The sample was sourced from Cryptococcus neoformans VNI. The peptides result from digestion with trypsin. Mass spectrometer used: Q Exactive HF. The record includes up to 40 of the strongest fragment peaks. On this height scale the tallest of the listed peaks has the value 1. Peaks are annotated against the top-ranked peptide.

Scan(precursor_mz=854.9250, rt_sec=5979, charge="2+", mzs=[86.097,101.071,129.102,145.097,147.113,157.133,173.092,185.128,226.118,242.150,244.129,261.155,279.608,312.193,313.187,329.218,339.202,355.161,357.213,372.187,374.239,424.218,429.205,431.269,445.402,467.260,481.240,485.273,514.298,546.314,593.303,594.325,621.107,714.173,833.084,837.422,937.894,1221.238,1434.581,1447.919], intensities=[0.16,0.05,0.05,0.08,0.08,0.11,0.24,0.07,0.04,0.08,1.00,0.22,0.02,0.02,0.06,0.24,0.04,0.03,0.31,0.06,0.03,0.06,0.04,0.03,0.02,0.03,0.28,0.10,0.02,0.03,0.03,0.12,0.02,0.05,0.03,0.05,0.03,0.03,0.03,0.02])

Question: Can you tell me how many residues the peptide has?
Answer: Its length is 16 residues.

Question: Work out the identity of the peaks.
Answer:
y1: 147.113
y2: 261.155
y3: 424.218
y4: 481.240
y5: 594.325
y7: 837.422
b2: 173.092
b3: 244.129
b4: 357.213
b5: 485.273
y1-18: 129.102
b3-18: 226.118
b4-18: 339.202
b5-18: 467.260
a2: 145.097
a4: 329.218
internal AI-28: 157.133
internal AI: 185.128
internal IQ: 242.150
internal AIQ: 313.187
immonium L/I: 86.097
immonium Q: 101.071

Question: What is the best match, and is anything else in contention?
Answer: TAAIQGSGWGWLGYNK (99%)